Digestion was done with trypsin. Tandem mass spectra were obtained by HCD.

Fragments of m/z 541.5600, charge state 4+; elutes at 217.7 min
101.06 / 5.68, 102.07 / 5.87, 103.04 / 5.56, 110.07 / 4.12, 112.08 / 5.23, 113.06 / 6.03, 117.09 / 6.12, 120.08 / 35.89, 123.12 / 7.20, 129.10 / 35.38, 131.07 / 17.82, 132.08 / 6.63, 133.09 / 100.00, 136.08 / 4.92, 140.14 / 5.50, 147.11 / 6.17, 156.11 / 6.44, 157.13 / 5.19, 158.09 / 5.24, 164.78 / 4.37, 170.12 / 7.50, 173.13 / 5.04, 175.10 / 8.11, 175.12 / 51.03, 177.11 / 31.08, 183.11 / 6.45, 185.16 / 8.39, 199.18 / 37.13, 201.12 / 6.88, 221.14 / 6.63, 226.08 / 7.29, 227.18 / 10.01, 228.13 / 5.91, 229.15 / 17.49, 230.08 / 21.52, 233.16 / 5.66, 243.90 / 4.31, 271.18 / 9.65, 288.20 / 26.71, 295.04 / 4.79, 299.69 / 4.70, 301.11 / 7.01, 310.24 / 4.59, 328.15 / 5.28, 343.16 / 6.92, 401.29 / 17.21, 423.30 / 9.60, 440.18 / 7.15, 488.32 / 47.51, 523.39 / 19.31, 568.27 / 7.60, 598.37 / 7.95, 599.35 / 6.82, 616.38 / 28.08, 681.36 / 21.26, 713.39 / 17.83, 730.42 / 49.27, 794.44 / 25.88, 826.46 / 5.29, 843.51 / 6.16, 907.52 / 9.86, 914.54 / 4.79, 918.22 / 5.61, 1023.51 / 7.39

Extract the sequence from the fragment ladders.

Precursor: m/z 541.5600; charge: 4+; neutral mass: 2162.211 Da.

y ions: C-terminus first, starting mass water plus a proton (19.018):
y1 175.12: +156.10 = R
y2 288.20: +113.08 = L/I
y3 401.29: +113.09 = L/I
y4 488.32: +87.03 = S
y5 616.38: +128.06 = Q
y6 730.42: +114.04 = N
y7 843.51: +113.09 = L/I
y8 914.54: +71.03 = A
Delta (MH+ - last y): 1248.68 = a stretch of undetermined residues

b series, read from the N-terminus, starting from a proton (1.007):
b2 227.18: +226.17 = a mass that would fit L/I + L/I
b 794.44: +567.26 = a stretch of undetermined residues
b 907.52: +113.08 = L/I

The complement of y 914.54 lies 342.17 from b 907.52: possibly R + W

Together the steps give [226.17][567.26]L[342.17]ALNQSLLR, with each open stretch written as its mass. Mass does not tell L from I, so L stands for either.

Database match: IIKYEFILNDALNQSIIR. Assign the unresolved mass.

226.17 Da is II, whose residues add up to 226.168.
567.26 Da is KYEF, whose residues add up to 567.269.
342.17 Da is LND, whose residues add up to 342.154.
Calculated mass 2162.210 Da; observed 2162.211 Da.

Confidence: almost certain, 99%
Fragment assignments: 120.08: imm(F); 136.08: imm(Y); 158.09: y1-NH3; 173.13: int. SI-CO; 175.12: y1; 183.11: int. SI-H2O; 199.18: a2; 201.12: int. SI; 227.18: b2; 228.13: int. LN; 230.08: int. ND; 271.18: y2-NH3; 288.20: y2; 299.69: y5-H2O++; 301.11: int. NDA; 343.16: int. LND; 401.29: y3; 440.18: int. YEF; 488.32: y4; 568.27: int. KYEF; 598.37: y5-H2O; 599.35: y5-NH3; 616.38: y5; 713.39: y6-NH3; 730.42: y6; 794.44: b6; 843.51: y7; 907.52: b7; 914.54: y8